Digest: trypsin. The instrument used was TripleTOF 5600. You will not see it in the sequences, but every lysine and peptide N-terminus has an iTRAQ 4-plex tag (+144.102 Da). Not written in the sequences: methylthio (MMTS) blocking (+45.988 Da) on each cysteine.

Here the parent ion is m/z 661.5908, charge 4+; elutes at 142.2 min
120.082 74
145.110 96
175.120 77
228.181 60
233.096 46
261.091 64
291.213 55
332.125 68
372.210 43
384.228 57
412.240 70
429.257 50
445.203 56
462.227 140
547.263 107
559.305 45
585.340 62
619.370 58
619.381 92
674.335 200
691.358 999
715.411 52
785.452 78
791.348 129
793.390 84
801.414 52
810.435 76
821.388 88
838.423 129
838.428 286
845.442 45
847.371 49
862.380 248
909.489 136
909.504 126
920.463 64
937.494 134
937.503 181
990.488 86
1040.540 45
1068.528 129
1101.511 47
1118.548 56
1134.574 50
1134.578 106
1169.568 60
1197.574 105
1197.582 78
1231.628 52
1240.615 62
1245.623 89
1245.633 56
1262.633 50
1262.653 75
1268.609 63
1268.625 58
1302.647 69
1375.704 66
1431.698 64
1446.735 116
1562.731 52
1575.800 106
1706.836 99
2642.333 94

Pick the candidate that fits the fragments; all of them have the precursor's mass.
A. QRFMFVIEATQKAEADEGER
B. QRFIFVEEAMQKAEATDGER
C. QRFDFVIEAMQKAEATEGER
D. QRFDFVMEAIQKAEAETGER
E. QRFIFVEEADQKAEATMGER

Choose D, QRFDFVMEAIQKAEAETGER. Looking at matched b and y ions, we get 1 for A, 1 for B, 9 for C, 15 for D and 1 for E.

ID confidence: 99%
Peaks accounted for: 120.082 = immonium F; 145.110 = intact tag; 175.120 = y1; 332.125 = internal MEA; 412.240 = b2-NH3; 445.203 = y4-NH3; 462.227 = y4; 559.305 = b3-NH3; 674.335 = b4-NH3; 691.358 = b4; 791.348 = y7; 810.435 = a5; 821.388 = b5-NH3; 838.428 = b5; 862.380 = y8; 909.504 = a6; 920.463 = b6-NH3; 937.503 = b6; 1040.540 = a7; 1068.528 = b7; 1134.578 = y9; 1197.582 = b8; 1240.615 = a9; 1245.623 = y10-NH3; 1262.653 = y10; 1268.625 = b9; 1375.704 = y11; 1446.735 = y12; 1575.800 = y13; 1706.836 = y14